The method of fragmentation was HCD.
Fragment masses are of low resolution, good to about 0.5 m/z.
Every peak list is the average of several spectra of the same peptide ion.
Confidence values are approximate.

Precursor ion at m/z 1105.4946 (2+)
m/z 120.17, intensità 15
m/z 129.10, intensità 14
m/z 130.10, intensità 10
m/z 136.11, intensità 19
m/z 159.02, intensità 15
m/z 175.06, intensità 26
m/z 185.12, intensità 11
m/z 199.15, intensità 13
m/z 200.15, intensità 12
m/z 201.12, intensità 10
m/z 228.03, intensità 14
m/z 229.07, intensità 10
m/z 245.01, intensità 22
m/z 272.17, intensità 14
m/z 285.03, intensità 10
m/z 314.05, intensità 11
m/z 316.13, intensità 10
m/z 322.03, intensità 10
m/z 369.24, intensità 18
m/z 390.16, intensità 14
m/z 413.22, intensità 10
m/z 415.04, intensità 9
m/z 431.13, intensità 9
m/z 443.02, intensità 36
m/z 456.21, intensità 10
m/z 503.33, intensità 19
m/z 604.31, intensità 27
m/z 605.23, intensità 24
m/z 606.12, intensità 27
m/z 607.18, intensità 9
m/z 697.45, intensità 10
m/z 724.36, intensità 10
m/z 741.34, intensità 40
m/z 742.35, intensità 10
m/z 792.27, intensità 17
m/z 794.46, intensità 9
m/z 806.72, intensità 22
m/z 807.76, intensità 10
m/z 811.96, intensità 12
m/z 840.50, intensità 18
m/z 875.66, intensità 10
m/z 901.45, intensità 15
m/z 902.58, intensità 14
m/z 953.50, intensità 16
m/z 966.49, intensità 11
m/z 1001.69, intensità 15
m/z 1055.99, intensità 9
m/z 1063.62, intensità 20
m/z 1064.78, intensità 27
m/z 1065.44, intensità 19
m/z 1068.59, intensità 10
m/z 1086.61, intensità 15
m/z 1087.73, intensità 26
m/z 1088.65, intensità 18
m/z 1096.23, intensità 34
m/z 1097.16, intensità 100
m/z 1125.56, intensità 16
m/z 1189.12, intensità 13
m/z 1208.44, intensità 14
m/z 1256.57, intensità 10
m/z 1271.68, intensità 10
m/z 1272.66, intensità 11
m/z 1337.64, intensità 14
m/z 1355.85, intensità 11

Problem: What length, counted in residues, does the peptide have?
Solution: 18 residues.

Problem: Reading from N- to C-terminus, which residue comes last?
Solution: R = arginine.

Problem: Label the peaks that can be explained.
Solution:
- 175.06: y1
- 390.16: y3
- 503.33: y4
- 604.31: y5
- 741.34: y6
- 840.50: y7
- 953.50: y8
- 1068.59: y9
- 1125.56: y10
- 1272.66: y11
- 794.46: y13 2+
- 724.36: y6-NH3
- 314.05: b3-NH3
- 443.02: b4-NH3
- 606.12: b5-NH3
- 792.27: b6-NH3
- 1096.23: precursor-H2O 2+
- 136.11: imm. Y
- 159.02: imm. W
- 607.18: b5-NH3 isotope
- 742.35: y6 isotope

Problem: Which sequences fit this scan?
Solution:
- QSDEYWEM(+15.99)GDIVHTLTNR (0.98)

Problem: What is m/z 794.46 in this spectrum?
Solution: The ion y13 2+ gives the peak at m/z 794.46; it corresponds to the last 13 residues (WEMGDIVHTLTNR), charge 2+.

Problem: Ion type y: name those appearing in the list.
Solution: y1, y3, y4, y5, y6, y7, y8, y9, y10, y11 and y13.